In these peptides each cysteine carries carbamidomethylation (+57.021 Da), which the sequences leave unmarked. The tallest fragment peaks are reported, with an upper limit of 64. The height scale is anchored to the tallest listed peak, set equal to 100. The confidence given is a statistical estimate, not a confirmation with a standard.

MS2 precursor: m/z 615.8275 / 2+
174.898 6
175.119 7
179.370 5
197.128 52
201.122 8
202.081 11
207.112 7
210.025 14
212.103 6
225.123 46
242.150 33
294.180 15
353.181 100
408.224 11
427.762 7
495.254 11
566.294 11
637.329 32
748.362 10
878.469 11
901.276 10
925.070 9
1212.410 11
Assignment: [-17.0265]-QLQLQAASNFK - 99%
Monoisotopic mass: 1229.6404 Da | Explained intensity: 81% | Observed mass: 1229.640 Da
Labelled peaks: 197.128 a2 | 202.081 int. SN | 207.112 b2-H2O | 225.123 b2 | 242.150 int. LQ | 294.180 y2 | 353.181 b3 | 408.224 y3 | 495.254 y4 | 566.294 y5 | 637.329 y6 | 748.362 y7-NH3 | 878.469 y8

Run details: Biological source: Homo sapiens. Experimental condition: strain: HEK-293; material: cells; method: Q Exactive shotgun LC-MS/MS. Tandem mass spectra were obtained by HCD.